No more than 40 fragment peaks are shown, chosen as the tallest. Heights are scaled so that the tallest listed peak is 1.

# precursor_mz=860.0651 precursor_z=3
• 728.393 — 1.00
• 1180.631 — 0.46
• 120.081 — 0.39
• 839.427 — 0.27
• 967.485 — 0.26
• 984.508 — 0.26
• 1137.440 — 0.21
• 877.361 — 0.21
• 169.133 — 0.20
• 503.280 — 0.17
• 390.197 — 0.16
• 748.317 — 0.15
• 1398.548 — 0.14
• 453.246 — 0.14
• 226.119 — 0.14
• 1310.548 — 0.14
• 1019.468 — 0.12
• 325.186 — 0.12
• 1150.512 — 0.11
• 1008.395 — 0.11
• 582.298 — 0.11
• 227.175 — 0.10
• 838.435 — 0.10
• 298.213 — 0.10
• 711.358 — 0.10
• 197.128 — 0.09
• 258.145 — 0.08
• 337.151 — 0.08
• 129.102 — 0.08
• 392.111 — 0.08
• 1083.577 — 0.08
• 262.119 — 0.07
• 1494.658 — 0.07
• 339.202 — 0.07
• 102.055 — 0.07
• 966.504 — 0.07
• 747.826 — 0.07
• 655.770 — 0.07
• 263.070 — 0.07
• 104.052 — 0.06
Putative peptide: DM[+15.9949]EKLDEMEFNPVQQPQLNEK 0.99
Formula: C109H172N28O40S2
Monoisotopic mass: 2577.1727 Da
Bond coverage: 12 of 20
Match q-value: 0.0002
Precursor neutral mass: 2577.173 Da
Residues whose order the peaks leave open: D1-M2, K4-D6, F10-N11, P16-Q17, N19-K21
Fragment matches: E immonium 102.055, M immonium 104.052, F immonium 120.081, y1-H2O 129.102, internal PV-CO 169.133, internal PV 197.128, internal QP 226.119, y2-H2O 258.145, internal FN 262.119, b2 263.070, internal PVQ 325.186, internal PQL 339.202, y3 390.197, b3 392.111, internal PVQQ 453.246, y4 503.280, y6 728.393, b6 748.317, y7-H2O 838.435, y7-NH3 839.427, b7 877.361, y8-H2O 966.504, y8-NH3 967.485, y8 984.508, b8 1008.395, y9 1083.577, b9 1137.440, y10 1180.631, b11 1398.548

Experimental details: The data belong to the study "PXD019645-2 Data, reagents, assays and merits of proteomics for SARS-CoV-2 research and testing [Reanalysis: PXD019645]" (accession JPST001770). Peptides were generated by digestion with trypsin. Run on Orbitrap Fusion Lumos.